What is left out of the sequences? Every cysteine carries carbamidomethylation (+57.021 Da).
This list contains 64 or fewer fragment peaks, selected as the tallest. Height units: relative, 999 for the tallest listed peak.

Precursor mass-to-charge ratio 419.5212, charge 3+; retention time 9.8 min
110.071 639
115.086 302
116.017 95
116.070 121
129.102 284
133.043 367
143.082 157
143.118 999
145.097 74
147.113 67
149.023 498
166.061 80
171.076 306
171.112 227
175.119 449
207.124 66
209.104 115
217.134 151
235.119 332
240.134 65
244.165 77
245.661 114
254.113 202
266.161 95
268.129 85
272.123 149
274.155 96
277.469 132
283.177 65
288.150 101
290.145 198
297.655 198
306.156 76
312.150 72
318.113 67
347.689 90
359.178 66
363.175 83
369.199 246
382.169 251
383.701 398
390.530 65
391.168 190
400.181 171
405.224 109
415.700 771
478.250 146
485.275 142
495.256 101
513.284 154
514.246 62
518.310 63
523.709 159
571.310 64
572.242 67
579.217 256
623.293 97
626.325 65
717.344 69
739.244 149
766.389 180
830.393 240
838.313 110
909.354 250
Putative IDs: {"LPHAVCCEDR": "very high"}
PTMs: only the fixed ones
Molecular formula: C50H81N17O17S2
Mass error: -1.6 ppm
Protein match: Progranulin (GRN, P28799)
Residues: 469-478
Species: Homo sapiens
Precursor neutral mass: 1255.542 Da
Explained peaks:
110.071: imm. H
133.043: imm. C(cam)
175.119: y1
290.145: y2
518.310: b5
523.709: y8++
572.242: y9++
579.217: y4
739.244: y5
838.313: y6
909.354: y7

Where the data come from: Proteins were subjected to digestion with trypsin. The spectra were recorded on Orbitrap Exploris 480.